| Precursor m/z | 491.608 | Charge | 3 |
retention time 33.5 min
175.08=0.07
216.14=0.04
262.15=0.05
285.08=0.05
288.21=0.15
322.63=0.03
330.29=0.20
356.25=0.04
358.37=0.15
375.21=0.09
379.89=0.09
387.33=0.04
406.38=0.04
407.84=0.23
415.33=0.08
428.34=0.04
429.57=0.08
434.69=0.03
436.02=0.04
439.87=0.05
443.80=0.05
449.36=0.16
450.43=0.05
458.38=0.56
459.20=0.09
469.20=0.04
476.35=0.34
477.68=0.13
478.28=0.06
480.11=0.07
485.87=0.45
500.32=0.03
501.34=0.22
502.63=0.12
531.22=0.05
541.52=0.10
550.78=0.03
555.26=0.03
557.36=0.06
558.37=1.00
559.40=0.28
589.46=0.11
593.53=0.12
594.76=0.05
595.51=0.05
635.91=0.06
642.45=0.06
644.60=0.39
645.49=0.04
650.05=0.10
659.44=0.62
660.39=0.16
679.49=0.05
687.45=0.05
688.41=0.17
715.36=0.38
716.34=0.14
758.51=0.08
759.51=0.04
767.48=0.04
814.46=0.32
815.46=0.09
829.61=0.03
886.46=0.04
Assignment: KGEDTIAVTGNVLR - 99%
PTMs: none
Elemental formula: C62H109N19O22
Intensity explained: 73%
Protein match: Isocitrate dehydrogenase [NADP] (H641_08677, U1EUH2)
Stretches of unproven order: K1-G2, E3-T5
Peak assignments:
558.37,y5
659.44,y6
458.38,b9++
485.87,prec-H2O+++
644.60,y12++
715.36,b7
814.46,b8
559.40,y5 isotope
407.84,b8++
501.34,y4
330.29,y6++
660.39,y6 isotope
449.36,b9-H2O++
288.21,y2
358.37,b7++
716.34,b7 isotope
477.68,b10-H2O++
593.53,b12++
650.05,b13++
815.46,b8 isotope
379.89,y7++
758.51,y7
415.33,y8++
175.08,y1
531.22,b5
759.51,y7 isotope
387.33,y3
829.61,y8

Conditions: Biological source: Cutibacterium granulosum DSM 20700. For digestion, trypsin was used. Note that the data were acquired on Orbitrap Fusion Lumos with CID fragmentation. Fragments were measured at unit resolution, so match them within 0.5 m/z.